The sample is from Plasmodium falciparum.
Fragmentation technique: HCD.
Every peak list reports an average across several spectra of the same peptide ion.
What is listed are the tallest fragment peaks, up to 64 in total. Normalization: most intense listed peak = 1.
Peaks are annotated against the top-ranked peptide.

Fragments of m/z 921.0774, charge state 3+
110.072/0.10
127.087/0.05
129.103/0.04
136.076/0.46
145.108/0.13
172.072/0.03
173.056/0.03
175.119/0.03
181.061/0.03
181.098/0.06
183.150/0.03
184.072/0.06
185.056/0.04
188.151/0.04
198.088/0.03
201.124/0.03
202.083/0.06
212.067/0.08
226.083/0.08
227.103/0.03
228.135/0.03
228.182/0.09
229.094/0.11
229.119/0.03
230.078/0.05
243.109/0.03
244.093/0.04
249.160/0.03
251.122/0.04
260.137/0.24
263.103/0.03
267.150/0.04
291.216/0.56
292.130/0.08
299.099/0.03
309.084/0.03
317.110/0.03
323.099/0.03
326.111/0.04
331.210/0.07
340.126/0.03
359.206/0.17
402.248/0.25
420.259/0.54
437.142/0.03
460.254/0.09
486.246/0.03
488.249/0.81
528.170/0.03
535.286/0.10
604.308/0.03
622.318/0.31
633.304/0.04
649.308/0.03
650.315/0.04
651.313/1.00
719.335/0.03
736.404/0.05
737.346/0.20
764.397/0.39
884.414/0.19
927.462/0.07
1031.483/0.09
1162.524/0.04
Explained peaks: 291.216 is y1+ +K(itraq4), 420.259 is y2+ +E, 535.286 is y3+ +D, 622.318 is y4+ +S, 737.346 is y5+ +D, 884.414 is y6+ +F, 1031.483 is y7+ +F, 1162.524 is y8+ +M, 260.137 is b1+ +(itraq4)-D, 359.206 is b2+ +V, 488.249 is b3+ +E, 651.313 is b4+ +Y, 764.397 is b5+ +I, 927.462 is b6+ +Y, 402.248 is y2-H2O+, 604.308 is y4-H2O+, 719.335 is y5-H2O+, 633.304 is b4-H2O+, 331.210 is a2+, 460.254 is a3+, 736.404 is a5+, 184.072 is int(NS-H2O), 201.124 is int(VE-CO), 202.083 is int(NS), 229.094 is int(NN), 229.119 is int(VE), 243.109 is int(QN), 263.103 is int(FD), 292.130 is int(YQ), 299.099 is int(NSD-H2O), 317.110 is int(NSD), 136.076 is immonium Y, 145.108 is cleaved tag
Assignment: (itraq4)-DVEYIYQNNNSDMFFDSDEK(itraq4)
Posterior probability: 99%
Next best: nothing close
PTMs: an iTRAQ 4-plex tag on the N-terminus and an iTRAQ 4-plex tag on K20
Molecular formula: C115[13C]6H173N27[15N]2O43S
Calculated mass: 2760.2105 Da
Residues whose order the peaks leave open: Q7-D12